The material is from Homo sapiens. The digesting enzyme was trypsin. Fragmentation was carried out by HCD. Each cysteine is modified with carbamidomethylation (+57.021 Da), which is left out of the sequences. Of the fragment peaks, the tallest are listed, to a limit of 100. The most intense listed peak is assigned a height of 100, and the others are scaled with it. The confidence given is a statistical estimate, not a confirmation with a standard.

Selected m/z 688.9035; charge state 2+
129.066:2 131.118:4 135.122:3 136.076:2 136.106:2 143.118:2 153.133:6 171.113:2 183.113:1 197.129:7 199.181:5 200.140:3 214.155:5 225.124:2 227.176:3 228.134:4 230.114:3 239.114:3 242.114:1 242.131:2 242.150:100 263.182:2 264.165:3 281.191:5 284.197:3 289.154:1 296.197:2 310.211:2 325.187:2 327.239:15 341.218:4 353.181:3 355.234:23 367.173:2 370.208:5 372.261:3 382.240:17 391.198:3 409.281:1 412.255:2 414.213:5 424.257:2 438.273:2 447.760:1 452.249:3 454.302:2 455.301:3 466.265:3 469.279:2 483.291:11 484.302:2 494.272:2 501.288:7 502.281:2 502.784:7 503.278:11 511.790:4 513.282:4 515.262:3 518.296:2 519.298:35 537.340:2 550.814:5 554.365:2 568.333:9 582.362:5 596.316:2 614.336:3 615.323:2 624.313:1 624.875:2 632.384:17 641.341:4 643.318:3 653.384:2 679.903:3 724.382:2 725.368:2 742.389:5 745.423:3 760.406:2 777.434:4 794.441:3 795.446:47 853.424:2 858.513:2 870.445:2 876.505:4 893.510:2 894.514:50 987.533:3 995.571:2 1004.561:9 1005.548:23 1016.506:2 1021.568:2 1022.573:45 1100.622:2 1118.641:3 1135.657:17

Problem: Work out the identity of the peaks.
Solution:
b2	129.07
y1-H2O	135.12
Y immonium	136.08
y1-NH3	136.11
GL-CO internal	143.12
y1	153.13
GL internal	171.11
LL-CO internal	199.18
QV-CO internal	200.14
a3	214.16
LL internal	227.18
QV internal	228.13
TQ internal	230.11
HT internal	239.11
b3	242.15
y2-H2O	263.18
y2-NH3	264.17
y2	281.19
GLL internal	284.20
a4	327.24
LQV internal	341.22
b4	355.23
HTQ internal	367.17
y3	382.24
QVY internal	391.20
GLLQ internal	412.26
YIH internal	414.21
y7++	447.76
LLQV internal	454.30
a5	455.30
b5-NH3	466.27
b5	483.29
b5 M+1	484.30
y4-H2O	501.29
y8-H2O++	502.78
y8-NH3++	503.28
y8++	511.79
VYIH internal	513.28
YIHT internal	515.26
y4	519.30
a6	554.37
y9++	568.33
b6	582.36
y10++	624.88
y5	632.38
y11++	653.38
precursor-H2O++	679.90
b7	745.42
y6-H2O	777.43
y6	795.45
b8	858.51
y7-H2O	876.51
y7	894.51
b9	995.57
y8-H2O	1004.56
y8-NH3	1005.55
y8	1022.57
y9	1135.66

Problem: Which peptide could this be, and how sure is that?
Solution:
1) AGLLQVYIHTQK(+6.02) (prob. 99%)

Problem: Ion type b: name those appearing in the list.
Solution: b2, b3, b4, b5, b6, b7, b8 and b9.

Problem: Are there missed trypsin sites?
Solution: No missed cleavages.